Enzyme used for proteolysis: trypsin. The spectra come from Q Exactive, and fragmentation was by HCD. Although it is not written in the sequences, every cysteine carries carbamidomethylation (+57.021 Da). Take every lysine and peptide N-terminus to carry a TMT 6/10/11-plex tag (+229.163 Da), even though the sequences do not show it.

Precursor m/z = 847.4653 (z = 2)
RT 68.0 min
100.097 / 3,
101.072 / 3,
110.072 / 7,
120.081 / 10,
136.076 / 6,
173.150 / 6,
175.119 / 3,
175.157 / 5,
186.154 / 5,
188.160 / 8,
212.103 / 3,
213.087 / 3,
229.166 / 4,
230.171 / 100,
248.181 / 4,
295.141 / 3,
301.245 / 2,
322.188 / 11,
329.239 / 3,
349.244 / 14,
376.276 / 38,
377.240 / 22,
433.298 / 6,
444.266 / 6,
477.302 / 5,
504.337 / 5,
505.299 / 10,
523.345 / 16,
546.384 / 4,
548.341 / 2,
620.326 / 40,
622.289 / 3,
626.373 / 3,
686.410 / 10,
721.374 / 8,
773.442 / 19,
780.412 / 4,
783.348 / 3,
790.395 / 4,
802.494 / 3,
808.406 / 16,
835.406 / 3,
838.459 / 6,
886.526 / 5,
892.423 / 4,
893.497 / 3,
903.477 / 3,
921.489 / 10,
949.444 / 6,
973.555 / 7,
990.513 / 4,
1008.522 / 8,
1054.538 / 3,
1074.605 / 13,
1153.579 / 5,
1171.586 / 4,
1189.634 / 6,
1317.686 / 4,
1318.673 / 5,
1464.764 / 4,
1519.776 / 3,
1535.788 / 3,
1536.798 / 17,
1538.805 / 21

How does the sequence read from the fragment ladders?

The precursor at m/z 847.4653 with charge 2+ has a neutral mass of 1692.916 Da.

y ions, from the C-terminus, starting at water plus a proton (19.018):
y1 376.276: +357.258 = K(+229.16)
y2 523.345: +147.069 = F
y3 686.410: +163.065 = Y
y4 773.442: +87.032 = S
y5 886.526: +113.084 = L/I
y6 973.555: +87.029 = S
y7 1074.605: +101.050 = T
y8 1189.634: +115.029 = D
y9 1317.686: +128.052 = Q
Beyond the last y ion, up to the whole peptide (MH+): 376.24 = F with the terminal +229.16

Reading from the N-terminal end, the b series starts at a proton (1.007):
b1 377.240: +376.233 = F with the terminal +229.16
b2 505.299: +128.059 = Q
b3 620.326: +115.027 = D
b4 721.374: +101.048 = T
b5 808.406: +87.032 = S
b6 921.489: +113.083 = L/I
b7 1008.522: +87.033 = S
b8 1171.586: +163.064 = Y
From the final b ion to the whole peptide (MH+ minus water): 504.33 = a mass that would fit F + K(+229.16)

It matches FQDTSISYFK, which is 1692.913 Da by calculation. These steps cannot tell L from I.

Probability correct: 99%
Explained peaks:
376.276  y1
523.345  y2
686.410  y3
773.442  y4
886.526  y5
973.555  y6
1074.605  y7
1189.634  y8
1317.686  y9
377.240  b1
505.299  b2
620.326  b3
721.374  b4
808.406  b5
921.489  b6
1008.522  b7
1171.586  b8
790.395  b5-H2O
903.477  b6-H2O
990.513  b7-H2O
1153.579  b8-H2O
349.244  a1
477.302  a2
780.412  a5
893.497  a6
838.459  parent-H2O^2
101.072  imm. Q
120.081  imm. F
136.076  imm. Y
230.171  tag ion